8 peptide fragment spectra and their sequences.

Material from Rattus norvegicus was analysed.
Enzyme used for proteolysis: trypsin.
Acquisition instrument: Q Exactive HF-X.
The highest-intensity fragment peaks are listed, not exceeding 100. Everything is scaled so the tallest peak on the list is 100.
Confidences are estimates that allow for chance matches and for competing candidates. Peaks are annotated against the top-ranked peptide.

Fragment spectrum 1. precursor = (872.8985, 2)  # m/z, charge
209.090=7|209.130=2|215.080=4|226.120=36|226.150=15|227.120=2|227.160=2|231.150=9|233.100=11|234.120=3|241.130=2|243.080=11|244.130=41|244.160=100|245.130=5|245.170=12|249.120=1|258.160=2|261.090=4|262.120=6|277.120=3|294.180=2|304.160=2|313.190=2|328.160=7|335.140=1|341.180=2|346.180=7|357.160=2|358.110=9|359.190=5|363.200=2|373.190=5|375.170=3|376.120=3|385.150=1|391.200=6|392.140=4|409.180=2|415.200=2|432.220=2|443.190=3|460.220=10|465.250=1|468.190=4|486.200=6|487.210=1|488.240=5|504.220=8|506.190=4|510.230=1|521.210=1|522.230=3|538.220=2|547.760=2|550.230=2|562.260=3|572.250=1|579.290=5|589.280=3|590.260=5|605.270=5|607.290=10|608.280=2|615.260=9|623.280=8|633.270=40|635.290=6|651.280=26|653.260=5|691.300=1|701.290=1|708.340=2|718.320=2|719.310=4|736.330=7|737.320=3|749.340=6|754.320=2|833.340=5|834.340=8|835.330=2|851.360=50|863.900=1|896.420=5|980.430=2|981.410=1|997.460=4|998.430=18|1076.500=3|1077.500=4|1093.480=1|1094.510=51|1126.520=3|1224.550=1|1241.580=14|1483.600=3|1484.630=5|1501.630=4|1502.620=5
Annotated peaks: y3+ +DPK at 359.190, y4+ +E at 488.240, y6+ +NF at 749.340, y7+ +F at 896.420, y8+ +T at 997.460, y9+ +P at 1094.510, y9++ at 547.760, y10+ +F at 1241.580, b2+ +EM at 261.090, b3+ +D at 376.120, b4+ +K at 504.220, b5+ +F at 651.280, b12+ at 1501.630, y3-H2O+ at 341.180, y8-NH3+ at 980.430, y9-H2O+ at 1076.500, y9-NH3+ at 1077.500, y10-NH3+ at 1224.550, b2-H2O+ at 243.080, b3-H2O+ at 358.110, b4-H2O+ at 486.200, b5-H2O+ at 633.270, b9-NH3+ at 1093.480, b12-H2O+ at 1483.600, b12-NH3+ at 1484.630, a2+ at 233.100, precursor-H2O++ at 863.900, internal MDK at 375.170, internal DKF at 391.200, internal PTFN at 460.220, internal NFED at 506.190, internal TFNF at 510.230, internal PTFNF at 607.290, internal PTFNFE at 736.330
Possible sequences:
1. EMDKFPTFNFEDPK 0.99

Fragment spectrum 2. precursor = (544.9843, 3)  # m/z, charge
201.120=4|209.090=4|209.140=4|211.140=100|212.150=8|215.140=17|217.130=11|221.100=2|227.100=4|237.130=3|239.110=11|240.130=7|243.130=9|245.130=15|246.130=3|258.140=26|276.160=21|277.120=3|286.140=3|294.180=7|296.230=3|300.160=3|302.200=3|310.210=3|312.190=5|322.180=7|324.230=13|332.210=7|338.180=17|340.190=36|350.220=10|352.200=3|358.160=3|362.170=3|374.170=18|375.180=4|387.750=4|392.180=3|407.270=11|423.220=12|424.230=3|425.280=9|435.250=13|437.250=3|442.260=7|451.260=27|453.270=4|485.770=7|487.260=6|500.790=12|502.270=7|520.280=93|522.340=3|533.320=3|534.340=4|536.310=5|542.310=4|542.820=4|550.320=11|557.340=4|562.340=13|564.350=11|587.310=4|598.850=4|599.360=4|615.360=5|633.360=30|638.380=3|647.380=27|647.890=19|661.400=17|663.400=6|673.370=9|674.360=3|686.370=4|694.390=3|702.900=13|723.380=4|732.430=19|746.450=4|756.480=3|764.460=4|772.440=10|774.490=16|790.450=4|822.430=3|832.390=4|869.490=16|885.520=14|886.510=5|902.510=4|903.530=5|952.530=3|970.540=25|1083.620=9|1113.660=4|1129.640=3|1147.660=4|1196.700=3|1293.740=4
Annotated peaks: y2+ +EK at 276.160, y3+ +F at 423.220, y4+ +P at 520.280, y5+ +L at 633.360, y6+ +V at 732.430, y7+ +H at 869.490, y7++ at 435.250, y8+ +T at 970.540, y8++ at 485.770, y9+ +I at 1083.620, y9++ at 542.310, y10+ +L at 1196.700, y10++ at 598.850, y11+ +P at 1293.740, y11++ at 647.380, b2+ +PL at 211.140, b3+ +E at 340.190, b5+ +PL at 550.320, b6+ +I at 663.400, b7+ +T at 764.460, b8++ +H at 451.260, b9++ +V at 500.790, b10+ +L at 1113.660, b10++ at 557.340, y2-H2O+ at 258.140, y4-H2O+ at 502.270, y5-H2O+ at 615.360, y8-H2O+ at 952.530, y11-H2O++ at 638.380, y12-H2O++ at 702.900, b3-H2O+ at 322.180, b7-H2O+ at 746.450, b8-H2O++ at 442.260, a3+ at 312.190, internal EP-H2O at 209.090, internal IT at 215.140, internal EP at 227.100, internal PF at 245.130, internal FE at 277.120, internal VLP at 310.210, internal PLI at 324.230, internal THV at 338.180, internal HVL at 350.220, internal ITH at 352.200, internal PFE at 374.170, internal LEPL at 453.270, internal PLITHV at 661.400
Possible sequences:
1. PLEPLITHVLPFEK 0.99

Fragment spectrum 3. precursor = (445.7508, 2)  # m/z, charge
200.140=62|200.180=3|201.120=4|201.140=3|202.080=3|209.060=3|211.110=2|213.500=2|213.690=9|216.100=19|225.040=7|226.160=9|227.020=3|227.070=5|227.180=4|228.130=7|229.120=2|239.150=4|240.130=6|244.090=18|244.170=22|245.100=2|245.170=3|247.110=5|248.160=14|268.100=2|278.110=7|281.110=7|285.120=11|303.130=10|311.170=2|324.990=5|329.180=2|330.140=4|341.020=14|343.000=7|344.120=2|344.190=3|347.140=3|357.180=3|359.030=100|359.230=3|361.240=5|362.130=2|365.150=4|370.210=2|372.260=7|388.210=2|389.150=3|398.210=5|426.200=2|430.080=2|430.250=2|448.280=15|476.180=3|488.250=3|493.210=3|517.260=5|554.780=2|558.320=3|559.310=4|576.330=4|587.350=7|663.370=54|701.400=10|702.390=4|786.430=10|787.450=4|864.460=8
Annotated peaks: y2+ +TK at 248.160, y3+ +L at 361.240, y4+ +S at 448.280, y5+ +Q at 576.330, y6+ +S at 663.370, b2+ +NI at 228.130, y5-H2O+ at 558.320, y5-NH3+ at 559.310, b2-NH3+ at 211.110, b4-NH3+ at 426.200, a2+ at 200.140, internal SQS-H2O at 285.120, internal SQS at 303.130, internal ISQ-H2O at 311.170, internal ISQ at 329.180
Possible sequences:
1. NISQSLTK 0.99

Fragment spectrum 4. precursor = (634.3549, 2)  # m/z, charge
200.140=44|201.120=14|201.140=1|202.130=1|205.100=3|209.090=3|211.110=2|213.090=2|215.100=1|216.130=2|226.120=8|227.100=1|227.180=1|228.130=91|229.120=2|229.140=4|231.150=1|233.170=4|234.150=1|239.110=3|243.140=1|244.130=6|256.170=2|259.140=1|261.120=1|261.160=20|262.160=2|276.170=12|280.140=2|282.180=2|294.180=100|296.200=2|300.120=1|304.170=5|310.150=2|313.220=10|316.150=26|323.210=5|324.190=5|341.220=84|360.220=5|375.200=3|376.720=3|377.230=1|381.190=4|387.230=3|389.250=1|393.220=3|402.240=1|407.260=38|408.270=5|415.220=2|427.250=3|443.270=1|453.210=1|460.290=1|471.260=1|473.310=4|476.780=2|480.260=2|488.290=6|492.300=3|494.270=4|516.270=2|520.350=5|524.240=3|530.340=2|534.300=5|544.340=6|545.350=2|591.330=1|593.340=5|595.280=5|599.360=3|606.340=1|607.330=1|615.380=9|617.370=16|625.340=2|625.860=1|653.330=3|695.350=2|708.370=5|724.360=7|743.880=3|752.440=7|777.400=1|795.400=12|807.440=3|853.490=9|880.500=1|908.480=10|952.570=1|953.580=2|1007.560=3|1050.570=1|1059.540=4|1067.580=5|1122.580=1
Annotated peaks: y2+ +NK at 261.160, y3+ +V at 360.220, y4+ +L at 473.310, y5+ +A at 544.340, y6+ +A at 615.380, y7+ +H at 752.440, y7++ at 376.720, y8+ +T at 853.490, y8++ at 427.250, y9+ +V at 952.570, y9++ at 476.780, y10+ +D at 1067.580, y10++ at 534.300, b2+ +SL at 201.120, b3+ +D at 316.150, b4+ +V at 415.220, b5+ +T at 516.270, b6+ +H at 653.330, b7+ +A at 724.360, b8+ +A at 795.400, b9+ +L at 908.480, b10+ +V at 1007.560, y2-NH3+ at 244.130, y10-NH3+ at 1050.570, b8-H2O+ at 777.400, precursor-H2O++ at 625.340, internal HAA at 280.140, internal THA at 310.150, internal THAA at 381.190, internal DVTH at 453.210, y9+ isotope at 953.580
Possible sequences:
1. SLDVTHAALVNK 0.99

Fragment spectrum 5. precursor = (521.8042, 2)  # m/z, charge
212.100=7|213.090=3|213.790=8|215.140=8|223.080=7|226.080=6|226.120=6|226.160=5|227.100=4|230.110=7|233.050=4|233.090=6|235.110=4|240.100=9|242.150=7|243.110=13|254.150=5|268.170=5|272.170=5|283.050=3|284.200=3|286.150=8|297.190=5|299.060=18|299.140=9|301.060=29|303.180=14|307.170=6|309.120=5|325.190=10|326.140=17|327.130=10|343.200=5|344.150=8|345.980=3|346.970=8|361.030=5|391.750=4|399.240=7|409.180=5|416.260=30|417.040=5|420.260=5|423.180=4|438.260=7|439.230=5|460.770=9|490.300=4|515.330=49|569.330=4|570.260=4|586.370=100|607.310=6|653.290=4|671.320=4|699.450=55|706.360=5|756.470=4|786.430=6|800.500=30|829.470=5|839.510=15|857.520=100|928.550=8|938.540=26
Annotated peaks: y2+ +QR at 303.180, y3+ +L at 416.260, y4+ +V at 515.330, y5+ +A at 586.370, y6+ +L at 699.450, y7+ +T at 800.500, y8+ +G at 857.520, y9+ +A at 928.550, b3+ +NAG at 243.110, b4+ +T at 344.150, y2-NH3+ at 286.150, y3-NH3+ at 399.240, y5-NH3+ at 569.330, y7-H2O++ at 391.750, y8-H2O+ at 839.510, y8-H2O++ at 420.260, b3-NH3+ at 226.080, b4-H2O+ at 326.140, b4-NH3+ at 327.130, b5-H2O+ at 439.230, internal TL at 215.140, internal LQ at 242.150, internal AGTL at 343.200
Possible sequences:
1. NAGTLAVLQR 0.99

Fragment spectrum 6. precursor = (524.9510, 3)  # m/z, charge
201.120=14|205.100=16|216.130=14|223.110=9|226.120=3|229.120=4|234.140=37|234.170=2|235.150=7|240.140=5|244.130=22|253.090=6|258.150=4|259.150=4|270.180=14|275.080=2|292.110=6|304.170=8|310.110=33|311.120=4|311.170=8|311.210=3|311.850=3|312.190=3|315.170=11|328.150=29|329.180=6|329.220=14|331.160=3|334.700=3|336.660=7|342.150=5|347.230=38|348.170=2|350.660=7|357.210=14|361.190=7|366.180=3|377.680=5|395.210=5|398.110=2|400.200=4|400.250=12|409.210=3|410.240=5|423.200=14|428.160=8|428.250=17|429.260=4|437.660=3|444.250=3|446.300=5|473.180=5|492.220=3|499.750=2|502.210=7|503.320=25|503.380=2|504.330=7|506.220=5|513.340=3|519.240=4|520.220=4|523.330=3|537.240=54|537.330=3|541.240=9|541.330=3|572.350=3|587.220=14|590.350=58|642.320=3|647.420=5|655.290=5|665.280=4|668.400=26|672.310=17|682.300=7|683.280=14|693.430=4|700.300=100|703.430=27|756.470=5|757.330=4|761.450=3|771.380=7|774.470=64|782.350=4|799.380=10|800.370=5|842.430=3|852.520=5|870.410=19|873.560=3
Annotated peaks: y3+ +LSK at 347.230, y4+ +V at 446.300, y5+ +G at 503.320, y6+ +S at 590.350, y7+ +L at 703.430, y8+ +A at 774.470, b3+ +GHD at 310.110, b4+ +I at 423.200, b5+ +N at 537.240, b6+ +Y at 700.300, b6++ at 350.660, b7+ +V at 799.380, b8+ +A at 870.410, y2-H2O+ at 216.130, y3-H2O+ at 329.220, y6-H2O+ at 572.350, y8-H2O+ at 756.470, b5-H2O+ at 519.240, b5-NH3+ at 520.220, b6-H2O+ at 682.300, b6-NH3+ at 683.280, b7-NH3+ at 782.350, a6+ at 672.310, a7+ at 771.380, internal SGV-H2O at 226.120, internal DI at 229.120, internal SGV at 244.130, internal GVL at 270.180, internal ALSG at 329.180, internal LSGV at 357.210, internal HDI at 366.180
Possible sequences:
1. GHDINYVALSGVLSK 0.99

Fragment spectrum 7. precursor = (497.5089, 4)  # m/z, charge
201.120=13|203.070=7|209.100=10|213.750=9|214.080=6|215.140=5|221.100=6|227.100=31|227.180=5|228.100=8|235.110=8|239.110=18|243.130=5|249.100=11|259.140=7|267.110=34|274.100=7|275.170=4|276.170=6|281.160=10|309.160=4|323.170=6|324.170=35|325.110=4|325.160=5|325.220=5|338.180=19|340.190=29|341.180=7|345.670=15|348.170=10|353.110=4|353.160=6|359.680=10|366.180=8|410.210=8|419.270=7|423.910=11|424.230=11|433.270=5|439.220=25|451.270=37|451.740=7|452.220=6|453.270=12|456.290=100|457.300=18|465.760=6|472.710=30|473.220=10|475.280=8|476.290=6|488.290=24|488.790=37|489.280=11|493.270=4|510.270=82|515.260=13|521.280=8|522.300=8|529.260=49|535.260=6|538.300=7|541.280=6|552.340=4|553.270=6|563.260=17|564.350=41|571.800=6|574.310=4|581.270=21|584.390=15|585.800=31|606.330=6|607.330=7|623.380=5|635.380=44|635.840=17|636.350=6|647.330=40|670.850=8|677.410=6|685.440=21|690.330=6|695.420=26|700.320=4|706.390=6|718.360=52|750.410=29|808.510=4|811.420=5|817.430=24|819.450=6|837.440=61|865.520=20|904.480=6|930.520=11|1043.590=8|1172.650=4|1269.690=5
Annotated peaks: y2+ +TR at 276.170, y4+ +AY at 510.270, y5+ +H at 647.330, y5++ at 324.170, y6+ +A at 718.360, y6++ at 359.680, y7+ +V at 817.430, y8+ +L at 930.520, y8++ at 465.760, y9+ +L at 1043.590, y9++ at 522.300, y10+ +E at 1172.650, y11+ +P at 1269.690, y11+++ at 423.910, y15++ at 811.420, y15+++ at 541.280, y16+++ +V at 574.310, b2+ +HE at 267.110, b3+ +V at 366.180, b6+ +GGT at 581.270, b9++ +HPE at 472.710, b10++ +L at 529.260, b11++ +L at 585.800, b13++ +VA at 670.850, y2-NH3+ at 259.140, b2-H2O+ at 249.100, b3-H2O+ at 348.170, b6-H2O+ at 563.260, b7-H2O+ at 700.320, a2+ at 239.110, a3+ at 338.180, a6+ at 553.270, internal PEL at 340.190, internal GGTH at 353.160, internal PELL at 453.270, internal PELLV at 552.340, internal PELLVA at 623.380
Possible sequences:
1. HEVGGTHPELLVAHAYTR 0.99

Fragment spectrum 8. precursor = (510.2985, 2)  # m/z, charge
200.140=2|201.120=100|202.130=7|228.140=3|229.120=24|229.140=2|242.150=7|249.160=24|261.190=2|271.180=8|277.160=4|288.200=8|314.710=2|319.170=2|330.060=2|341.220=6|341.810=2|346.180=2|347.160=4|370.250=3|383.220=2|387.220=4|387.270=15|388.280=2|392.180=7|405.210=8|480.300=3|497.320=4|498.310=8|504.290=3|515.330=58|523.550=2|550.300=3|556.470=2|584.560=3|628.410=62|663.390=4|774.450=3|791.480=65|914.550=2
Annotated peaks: y2+ +IR at 288.200, y3+ +V at 387.270, y4+ +Q at 515.330, y5+ +I at 628.410, y5++ at 314.710, y6+ +Y at 791.480, b2+ +DL at 229.120, b3+ +Y at 392.180, y2-NH3+ at 271.180, y3-NH3+ at 370.250, y4-H2O+ at 497.320, y4-NH3+ at 498.310, y6-NH3+ at 774.450, a2+ at 201.120, internal IQ at 242.150, internal IQV at 341.220, internal YIQ at 405.210
Possible sequences:
1. DLYIQVIR 0.99